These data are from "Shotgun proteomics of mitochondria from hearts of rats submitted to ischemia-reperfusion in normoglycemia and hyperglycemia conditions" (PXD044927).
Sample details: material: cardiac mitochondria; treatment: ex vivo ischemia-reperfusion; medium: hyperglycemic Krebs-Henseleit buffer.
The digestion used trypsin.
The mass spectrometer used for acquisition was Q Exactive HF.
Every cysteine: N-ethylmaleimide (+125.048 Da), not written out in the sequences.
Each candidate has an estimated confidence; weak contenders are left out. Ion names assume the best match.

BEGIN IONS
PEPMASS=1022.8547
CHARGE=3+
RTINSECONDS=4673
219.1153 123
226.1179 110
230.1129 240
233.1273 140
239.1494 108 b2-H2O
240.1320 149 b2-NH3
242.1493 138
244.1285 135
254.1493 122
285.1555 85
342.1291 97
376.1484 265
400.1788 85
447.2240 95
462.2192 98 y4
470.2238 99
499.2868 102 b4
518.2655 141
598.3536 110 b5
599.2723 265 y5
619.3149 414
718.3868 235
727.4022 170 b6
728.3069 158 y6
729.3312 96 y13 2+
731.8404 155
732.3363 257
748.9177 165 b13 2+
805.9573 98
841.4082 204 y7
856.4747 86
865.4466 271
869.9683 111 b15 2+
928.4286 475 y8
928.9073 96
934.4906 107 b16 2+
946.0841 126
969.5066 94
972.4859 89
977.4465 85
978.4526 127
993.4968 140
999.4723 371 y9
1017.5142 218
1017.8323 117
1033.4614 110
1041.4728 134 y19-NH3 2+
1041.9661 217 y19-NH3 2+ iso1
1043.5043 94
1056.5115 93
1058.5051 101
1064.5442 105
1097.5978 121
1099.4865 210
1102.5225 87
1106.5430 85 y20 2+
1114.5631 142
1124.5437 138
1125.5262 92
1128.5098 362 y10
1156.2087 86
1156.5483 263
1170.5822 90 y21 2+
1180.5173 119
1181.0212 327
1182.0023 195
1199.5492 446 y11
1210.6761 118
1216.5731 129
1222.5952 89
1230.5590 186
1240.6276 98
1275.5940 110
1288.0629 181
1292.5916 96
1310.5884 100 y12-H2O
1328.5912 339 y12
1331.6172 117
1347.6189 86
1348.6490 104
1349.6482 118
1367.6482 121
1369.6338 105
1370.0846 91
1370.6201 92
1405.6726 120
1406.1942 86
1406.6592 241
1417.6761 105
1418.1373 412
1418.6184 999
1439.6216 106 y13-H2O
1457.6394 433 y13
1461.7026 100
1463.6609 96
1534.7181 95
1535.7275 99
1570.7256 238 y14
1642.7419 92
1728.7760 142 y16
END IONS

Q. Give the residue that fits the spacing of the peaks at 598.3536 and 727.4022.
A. A gap of 129.0486 fits glutamate (E), residue mass 129.0426.

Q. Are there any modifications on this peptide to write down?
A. No modifications to list.

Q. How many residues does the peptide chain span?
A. 27 amino acid residues.

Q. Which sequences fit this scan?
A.
1. KQLEVEKLELQSALEEAEASLEHEEGK | 0.99

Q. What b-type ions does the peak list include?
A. b4, b5, b6, b13, b15 and b16.

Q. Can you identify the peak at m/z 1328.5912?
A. The peak at m/z 1328.5912 comes from y12, that is, the last 12 residues (EAEASLEHEEGK), charge 1+.